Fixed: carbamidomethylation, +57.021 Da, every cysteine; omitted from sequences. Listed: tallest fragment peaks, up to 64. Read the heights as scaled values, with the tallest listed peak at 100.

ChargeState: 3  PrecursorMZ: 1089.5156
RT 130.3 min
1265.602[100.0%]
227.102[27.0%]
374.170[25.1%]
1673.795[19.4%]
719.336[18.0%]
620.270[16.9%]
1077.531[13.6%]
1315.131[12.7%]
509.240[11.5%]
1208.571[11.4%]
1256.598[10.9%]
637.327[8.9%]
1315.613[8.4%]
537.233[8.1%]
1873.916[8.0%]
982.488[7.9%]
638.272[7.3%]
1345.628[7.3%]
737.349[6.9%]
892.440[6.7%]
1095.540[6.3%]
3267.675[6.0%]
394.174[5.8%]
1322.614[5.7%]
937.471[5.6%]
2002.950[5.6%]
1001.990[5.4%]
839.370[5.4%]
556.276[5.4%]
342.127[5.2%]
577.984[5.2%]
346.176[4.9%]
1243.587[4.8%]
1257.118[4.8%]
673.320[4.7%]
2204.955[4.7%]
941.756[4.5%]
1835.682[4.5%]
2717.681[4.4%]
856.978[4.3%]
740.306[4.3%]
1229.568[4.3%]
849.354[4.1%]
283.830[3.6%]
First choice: PEFYTVPEDSVETVGGTLHMGQGPTPTTYR
Estimated probability: 90%
Other possibilities: none
Molecular formula: C144H216N36O49S
Matched intensity: 79%
Backbone bonds with an ion: 13 of 29
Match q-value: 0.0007
Measured neutral mass: 3265.525 Da
Termini: one end was not made by the enzyme
Residues the ladder does not order: P1-E2, P7-V11, T13-V14, G15-L18, G21-Q22, G23-T25, P26-R30
Peak annotations:
227.10 → b2
342.13 → internal-PED
346.18 → a3
374.17 → b3
509.24 → a4
537.23 → b4
620.27 → b5-H2O
637.33 → y5
638.27 → b5
673.32 → y12++
719.34 → b6-H2O
737.35 → b6
892.44 → y8
937.47 → y18++
1001.99 → y19++
1077.53 → y10
1208.57 → y11
1256.60 → y24-H2O++
1265.60 → y24++
1315.13 → y25++
1315.61 → b25++
1345.63 → y12
1673.80 → y16
1873.92 → y18
2002.95 → y19

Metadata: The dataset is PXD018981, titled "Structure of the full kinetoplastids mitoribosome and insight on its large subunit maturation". Organisms in this study: Leishmania tarentolae and Trypanosoma cruzi cruzi. Digestion of the proteins employed trypsin. Measurements were performed with Q Exactive as the instrument.